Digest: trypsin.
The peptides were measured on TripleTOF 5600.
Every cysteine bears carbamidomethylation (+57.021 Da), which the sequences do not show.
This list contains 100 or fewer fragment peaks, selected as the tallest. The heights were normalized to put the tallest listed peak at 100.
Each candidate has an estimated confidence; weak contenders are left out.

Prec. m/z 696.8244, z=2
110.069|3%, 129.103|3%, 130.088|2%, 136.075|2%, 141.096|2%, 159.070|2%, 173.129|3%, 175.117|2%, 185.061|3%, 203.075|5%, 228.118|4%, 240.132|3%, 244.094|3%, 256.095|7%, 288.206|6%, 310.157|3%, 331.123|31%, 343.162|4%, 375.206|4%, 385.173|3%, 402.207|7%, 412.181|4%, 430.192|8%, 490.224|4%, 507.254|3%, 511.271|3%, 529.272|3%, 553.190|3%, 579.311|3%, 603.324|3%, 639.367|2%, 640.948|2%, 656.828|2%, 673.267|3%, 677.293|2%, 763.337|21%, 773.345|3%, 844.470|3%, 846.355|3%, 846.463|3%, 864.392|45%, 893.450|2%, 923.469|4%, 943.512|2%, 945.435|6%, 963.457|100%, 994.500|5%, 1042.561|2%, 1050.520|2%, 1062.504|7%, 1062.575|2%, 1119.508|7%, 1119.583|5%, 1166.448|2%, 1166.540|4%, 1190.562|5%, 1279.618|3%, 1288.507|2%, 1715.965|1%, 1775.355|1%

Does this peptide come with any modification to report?
No modification to report.

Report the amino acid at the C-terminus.
Arginine (R)

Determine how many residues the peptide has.
The peptide is 13 residues long.

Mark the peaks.
963.46 → y8
864.39 → y7
331.12 → b4
763.34 → y6
430.19 → b5
1062.50 → y9
256.10 → b3-H2O
945.44 → y8-H2O
1190.56 → y11
490.22 → y4
375.21 → y3
412.18 → b5-H2O
529.27 → b6
175.12 → y1

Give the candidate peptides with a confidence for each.
DSAGVVTCLDEAR
Certainty: 0.99

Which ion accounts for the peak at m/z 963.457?
The ion y8 accounts for m/z 963.457: the last 8 residues (VTCLDEAR), charge 1+.